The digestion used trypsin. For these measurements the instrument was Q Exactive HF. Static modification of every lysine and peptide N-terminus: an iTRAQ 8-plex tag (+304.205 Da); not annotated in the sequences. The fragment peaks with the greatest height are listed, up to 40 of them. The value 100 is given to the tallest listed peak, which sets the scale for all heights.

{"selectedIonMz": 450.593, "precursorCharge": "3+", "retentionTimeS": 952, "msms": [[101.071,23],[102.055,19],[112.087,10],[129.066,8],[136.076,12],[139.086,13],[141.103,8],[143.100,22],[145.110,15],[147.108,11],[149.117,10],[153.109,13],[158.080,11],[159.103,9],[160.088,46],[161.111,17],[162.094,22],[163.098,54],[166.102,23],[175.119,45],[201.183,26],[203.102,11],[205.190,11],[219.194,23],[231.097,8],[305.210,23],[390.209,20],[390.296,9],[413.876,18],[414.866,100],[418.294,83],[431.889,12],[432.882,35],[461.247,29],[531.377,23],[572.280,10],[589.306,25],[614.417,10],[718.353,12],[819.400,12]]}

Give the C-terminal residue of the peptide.
Arginine, written R.

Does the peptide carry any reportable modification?
The answer is no.

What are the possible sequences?
LITEQASQR (confidence 99%)

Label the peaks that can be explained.
ion	m/z
b1	418.294
y1	175.119
y4	461.247
y5	589.306
b2	531.377
imm(Q)	101.071
y3	390.209
imm(E)	102.055
y7	819.400
y6	718.353
imm(R-NH3)	112.087
y5-NH3	572.280
b3-H2O	614.417
a1	390.296

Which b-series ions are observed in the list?
b1 and b2.

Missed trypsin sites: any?
No site was missed.